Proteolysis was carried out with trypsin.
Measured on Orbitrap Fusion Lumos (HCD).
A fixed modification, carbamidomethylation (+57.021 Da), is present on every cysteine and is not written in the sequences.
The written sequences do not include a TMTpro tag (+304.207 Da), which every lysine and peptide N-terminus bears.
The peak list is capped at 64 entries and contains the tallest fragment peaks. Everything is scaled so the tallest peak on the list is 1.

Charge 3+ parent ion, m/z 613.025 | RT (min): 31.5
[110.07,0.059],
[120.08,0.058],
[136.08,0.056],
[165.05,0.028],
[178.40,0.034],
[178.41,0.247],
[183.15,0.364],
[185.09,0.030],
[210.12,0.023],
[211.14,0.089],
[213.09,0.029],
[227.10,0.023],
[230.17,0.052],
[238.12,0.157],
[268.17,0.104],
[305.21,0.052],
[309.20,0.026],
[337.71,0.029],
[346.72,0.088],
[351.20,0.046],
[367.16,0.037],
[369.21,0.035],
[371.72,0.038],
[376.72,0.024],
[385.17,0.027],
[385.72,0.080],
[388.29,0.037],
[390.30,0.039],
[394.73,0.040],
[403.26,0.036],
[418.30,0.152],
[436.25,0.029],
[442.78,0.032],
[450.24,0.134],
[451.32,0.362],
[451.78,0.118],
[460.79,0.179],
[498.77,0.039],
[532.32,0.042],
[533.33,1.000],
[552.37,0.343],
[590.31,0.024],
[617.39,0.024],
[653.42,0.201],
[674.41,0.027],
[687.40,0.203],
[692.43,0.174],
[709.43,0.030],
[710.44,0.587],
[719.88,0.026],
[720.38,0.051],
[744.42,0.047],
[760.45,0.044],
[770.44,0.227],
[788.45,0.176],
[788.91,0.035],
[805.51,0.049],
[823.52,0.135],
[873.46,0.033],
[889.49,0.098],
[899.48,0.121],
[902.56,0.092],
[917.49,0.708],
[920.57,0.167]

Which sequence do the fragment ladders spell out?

Charge 3+ and m/z 613.025 put the neutral mass of the precursor at 1836.053 Da.

From a start of water plus a proton (19.018), the y ions read from the C-terminal end:
y1 451.32: +432.30 = K(+304.21)
y2 552.37: +101.05 = T
y3 653.42: +101.05 = T
y4 710.44: +57.02 = G
y5 823.52: +113.08 = L/I
y6 920.57: +97.05 = P
Subtract the last y ion from the whole peptide (MH+): 916.49 = an open gap

Beginning at a proton (1.007), read the b ions from the N-terminus:
b1 418.30: +417.29 = L/I with the terminal +304.21
b2 533.33: +115.03 = D
b4 687.40: +154.07 = possibly G + P (order not shown)
b5 788.45: +101.05 = T
b6 917.49: +129.04 = E

The steps fix LD<154.07>TEPLGTTK, where a mass stands for residues that they leave open. Any L could be I.

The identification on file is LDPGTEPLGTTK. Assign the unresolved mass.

154.07 = PG (calculated 154.074)
Calculated mass 1836.049 Da; observed 1836.053 Da.

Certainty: firm
Peaks accounted for:
183.15	internal PL-CO
185.09	internal DP-CO
211.14	internal PL
213.09	internal DP
227.10	internal EP
268.17	internal PLG
305.21	whole tag
346.72	y(4)-H2O^2
369.21	internal PLGT
385.17	internal PGTE
390.30	a(1)
403.26	y(5)-H2O^2
418.30	b(1)
451.32	y(1)
451.78	y(6)-H2O^2
460.79	y(6)^2
533.33	b(2)
552.37	y(2)
653.42	y(3)
687.40	b(4)
692.43	y(4)-H2O
710.44	y(4)
760.45	a(5)
770.44	b(5)-H2O
788.45	b(5)
805.51	y(5)-H2O
823.52	y(5)
889.49	a(6)
899.48	b(6)-H2O
902.56	y(6)-H2O
917.49	b(6)
920.57	y(6)